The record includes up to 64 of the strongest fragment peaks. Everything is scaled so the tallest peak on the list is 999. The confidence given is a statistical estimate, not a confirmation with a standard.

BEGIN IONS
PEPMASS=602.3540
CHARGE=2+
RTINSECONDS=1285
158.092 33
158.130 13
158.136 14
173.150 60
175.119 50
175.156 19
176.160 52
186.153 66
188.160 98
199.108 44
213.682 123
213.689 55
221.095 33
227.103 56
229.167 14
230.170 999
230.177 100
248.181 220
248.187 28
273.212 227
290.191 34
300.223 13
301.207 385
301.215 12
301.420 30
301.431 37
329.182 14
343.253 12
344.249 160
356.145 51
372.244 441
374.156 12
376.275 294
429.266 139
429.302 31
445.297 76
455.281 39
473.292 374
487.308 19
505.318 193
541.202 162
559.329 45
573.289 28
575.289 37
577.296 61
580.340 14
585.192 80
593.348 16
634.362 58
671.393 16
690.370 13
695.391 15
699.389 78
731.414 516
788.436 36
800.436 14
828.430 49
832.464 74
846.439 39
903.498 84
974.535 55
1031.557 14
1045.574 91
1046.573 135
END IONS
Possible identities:
- [+229.1629]-AATPEEK[+229.1629]: 0.99
Modifications: a TMT 6/10/11-plex tag on the N-terminus and a TMT 6/10/11-plex tag on K7; Chemical formula: C47[13C]8H92N10[15N]2O17; Monoisotopic mass: 1202.6912 Da; Error: +1.8 ppm; Bond coverage: 6 of 6; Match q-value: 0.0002; Protein match: Protein unc-13 homolog A (Unc13a, Q4KUS2); Measured neutral mass: 1202.693 Da
Labelled peaks: internal TP = 199.11, internal PE = 227.10, cleaved tag = 230.17, a1 = 273.21, b1 = 301.21, a2 = 344.25, internal PEE = 356.15, b2 = 372.24, y1 = 376.28, a3 = 445.30, b3-H2O = 455.28, b3 = 473.29, y2-H2O = 487.31, y2 = 505.32, precursor-H2O²⁺ = 593.35, y3 = 634.36, a5 = 671.39, b5 = 699.39, y4 = 731.41, a6 = 800.44, b6 = 828.43, y5 = 832.46, y6 = 903.50

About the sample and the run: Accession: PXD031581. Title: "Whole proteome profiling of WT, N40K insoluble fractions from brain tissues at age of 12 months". Organism(s): Mus musculus. Conditions of this sample: run type: fraction series; material: hippocampus; time: 12 months of age; extract: RIPA-insoluble fraction (8 M urea, 2% SDS); tmt mix: wild type and N40K transgenic; fraction: 28. Enzyme used for proteolysis: trypsin. Spectra were acquired by HCD fragmentation; the instrument was Q Exactive HF.